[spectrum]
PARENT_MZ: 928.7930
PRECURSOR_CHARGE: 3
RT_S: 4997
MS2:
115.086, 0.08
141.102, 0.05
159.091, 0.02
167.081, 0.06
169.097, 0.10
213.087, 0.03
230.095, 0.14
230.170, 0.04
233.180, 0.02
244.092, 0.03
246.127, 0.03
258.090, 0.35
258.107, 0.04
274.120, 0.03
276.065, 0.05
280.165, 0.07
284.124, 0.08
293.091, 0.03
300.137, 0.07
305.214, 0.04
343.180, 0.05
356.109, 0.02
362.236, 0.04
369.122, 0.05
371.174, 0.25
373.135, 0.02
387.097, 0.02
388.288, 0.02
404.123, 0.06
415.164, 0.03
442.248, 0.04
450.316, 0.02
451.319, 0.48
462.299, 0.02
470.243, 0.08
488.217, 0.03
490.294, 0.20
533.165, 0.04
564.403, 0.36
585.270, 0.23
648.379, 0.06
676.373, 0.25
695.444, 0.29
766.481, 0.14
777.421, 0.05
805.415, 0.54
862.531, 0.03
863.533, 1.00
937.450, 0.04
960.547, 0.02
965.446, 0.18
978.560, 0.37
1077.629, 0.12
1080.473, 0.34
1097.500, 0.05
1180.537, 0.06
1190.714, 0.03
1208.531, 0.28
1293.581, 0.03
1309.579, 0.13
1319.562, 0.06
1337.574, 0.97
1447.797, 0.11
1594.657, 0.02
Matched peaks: 451.319: y1, 564.403: y2, 695.444: y3, 766.481: y4, 863.533: y5, 978.560: y6, 1077.629: y7, 1190.714: y8, 1447.797: y10, 362.236: b1, 490.294: b2, 676.373: b3, 805.415: b4, 965.446: b5, 1080.473: b6, 1208.531: b7, 1337.574: b8, 1594.657: b10, 960.547: y6-18, 1319.562: b8-18, 462.299: a2, 648.379: a3, 777.421: a4, 937.450: a5, 1180.537: a7, 1309.579: a8, 141.102: internal PA-28, 169.097: internal PA, 213.087: internal DP, 230.095: internal PC(cam)-28, 244.092: internal DQ, 246.127: internal C(cam)L-28, 258.090: internal PC(cam), 258.107: internal QE, 274.120: internal C(cam)L, 276.065: internal C(cam)D, 284.124: internal DPA, 300.137: internal PAM, 371.174: internal PC(cam)L, 373.135: internal DQE, 404.123: internal C(cam)DQ, 415.164: internal DPAM, 470.243: internal PC(cam)LV, 488.217: internal C(cam)LVD, 533.165: internal EC(cam)DQ, 585.270: internal PC(cam)LVD, 159.091: imm(W), 305.214: whole tag
Peptide call: (tmtpro)-GQWEC(cam)DQEPC(cam)LVDPAMIK(tmtpro) - almost certain
Modified residues: a TMTpro tag on the N-terminus, carbamidomethylation on C5, carbamidomethylation on C10 and a TMTpro tag on K18; Calculated mass: 2783.3578 Da; Precursor error: -0.2 ppm; Bonds covered: 16 of 17; Protein match: Tubulointerstitial nephritis antigen-like (Tinagl1, Q9EQT5); Protein positions: 130-147; Organism: Rattus norvegicus; Observed mass: 2783.357 Da; Order not fixed by the main ion series: P9-C10

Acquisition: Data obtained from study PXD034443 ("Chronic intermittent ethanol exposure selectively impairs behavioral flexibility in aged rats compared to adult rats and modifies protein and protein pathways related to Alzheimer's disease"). The biological material was derived from Rattus norvegicus. Cleaved with trypsin. Spectrometer: Q Exactive HF.